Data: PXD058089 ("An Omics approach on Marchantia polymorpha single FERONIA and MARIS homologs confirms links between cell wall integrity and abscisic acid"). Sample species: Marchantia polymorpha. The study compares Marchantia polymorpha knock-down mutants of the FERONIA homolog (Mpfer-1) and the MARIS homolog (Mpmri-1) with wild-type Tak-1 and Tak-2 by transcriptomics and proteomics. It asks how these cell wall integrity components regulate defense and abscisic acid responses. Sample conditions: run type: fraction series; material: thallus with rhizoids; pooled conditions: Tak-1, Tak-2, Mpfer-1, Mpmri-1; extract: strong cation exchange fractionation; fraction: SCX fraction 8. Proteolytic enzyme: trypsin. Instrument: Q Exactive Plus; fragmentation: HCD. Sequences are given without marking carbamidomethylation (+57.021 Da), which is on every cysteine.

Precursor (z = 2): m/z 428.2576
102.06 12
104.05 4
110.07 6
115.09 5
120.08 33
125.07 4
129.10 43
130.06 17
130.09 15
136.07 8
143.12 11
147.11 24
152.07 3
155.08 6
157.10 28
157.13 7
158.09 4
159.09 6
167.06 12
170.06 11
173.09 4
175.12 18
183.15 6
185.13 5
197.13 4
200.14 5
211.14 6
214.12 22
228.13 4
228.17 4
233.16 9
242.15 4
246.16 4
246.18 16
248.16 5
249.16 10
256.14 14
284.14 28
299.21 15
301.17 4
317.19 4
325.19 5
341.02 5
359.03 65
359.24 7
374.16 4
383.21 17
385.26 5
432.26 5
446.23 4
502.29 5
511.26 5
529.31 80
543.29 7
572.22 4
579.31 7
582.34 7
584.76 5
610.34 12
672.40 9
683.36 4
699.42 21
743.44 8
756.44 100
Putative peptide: VGGLPWVK
Certainty: very high, 99%
Runners-up: none in contention
Modifications: none
Calculated monoisotopic mass: 854.5014 Da
Precursor mass error: -0.9 ppm
Cleavages seen: 7 of 7
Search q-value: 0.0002
Neutral mass: 854.501 Da
Peak assignments:
- 129.10: a2
- 130.09: y1-NH3
- 147.11: y1
- 157.10: b2
- 159.09: imm W
- 183.15: int LP-CO
- 211.14: int LP
- 214.12: b3
- 228.13: int GGL
- 228.17: y2-H2O
- 246.18: y2
- 256.14: int PW-CO
- 284.14: int PW
- 325.19: int GGLP
- 383.21: int PWV
- 432.26: y3
- 529.31: y4
- 582.34: a6
- 610.34: b6
- 699.42: y6
- 756.44: y7